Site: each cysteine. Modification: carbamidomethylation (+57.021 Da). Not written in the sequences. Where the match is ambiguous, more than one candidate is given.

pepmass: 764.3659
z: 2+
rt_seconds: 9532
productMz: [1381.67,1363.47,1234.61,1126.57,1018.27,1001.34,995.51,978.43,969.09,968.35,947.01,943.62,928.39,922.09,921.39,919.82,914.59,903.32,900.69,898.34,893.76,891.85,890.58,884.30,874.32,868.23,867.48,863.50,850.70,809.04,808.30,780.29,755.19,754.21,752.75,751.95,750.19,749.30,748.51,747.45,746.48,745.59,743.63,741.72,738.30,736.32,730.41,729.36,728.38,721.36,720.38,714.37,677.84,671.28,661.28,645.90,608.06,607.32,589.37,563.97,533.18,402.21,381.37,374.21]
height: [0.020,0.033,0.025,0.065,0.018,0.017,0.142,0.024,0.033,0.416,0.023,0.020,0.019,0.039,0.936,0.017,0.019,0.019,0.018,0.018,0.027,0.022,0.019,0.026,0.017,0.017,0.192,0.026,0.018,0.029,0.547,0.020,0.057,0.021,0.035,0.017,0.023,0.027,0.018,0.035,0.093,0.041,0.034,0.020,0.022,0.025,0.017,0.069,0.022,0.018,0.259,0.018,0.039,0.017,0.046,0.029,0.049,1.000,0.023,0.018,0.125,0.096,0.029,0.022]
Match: [Acetyl]-MDLMQFLPESFK [99%]
Modifications: acetylation on the N-terminus; Formula: C70H106N14O20S2; Calculated monoisotopic mass: 1526.7149 Da; Intensity explained: 68%; Bonds covered: 8 of 11; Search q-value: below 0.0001; Precursor neutral mass: 1526.717 Da; Residues whose order the peaks leave open: D2-L3, P8-S10
Assignments: y5 (607.32), y6 (720.38), y7 (867.48), y8 (995.51), y9 (1126.57), y11++ (677.84), b3 (402.21), b4 (533.18), b5 (661.28), b6 (808.30), b7 (921.39), b10 (1234.61), b11 (1381.67), y5-H2O (589.37), y8-NH3 (978.43), a3 (374.21), y6 isotope (721.36)

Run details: Taxonomy: Magallana gigas. Digestion enzyme: trypsin. MS2 fragmentation method: CID. Fragment masses are of low resolution, good to about 0.5 m/z.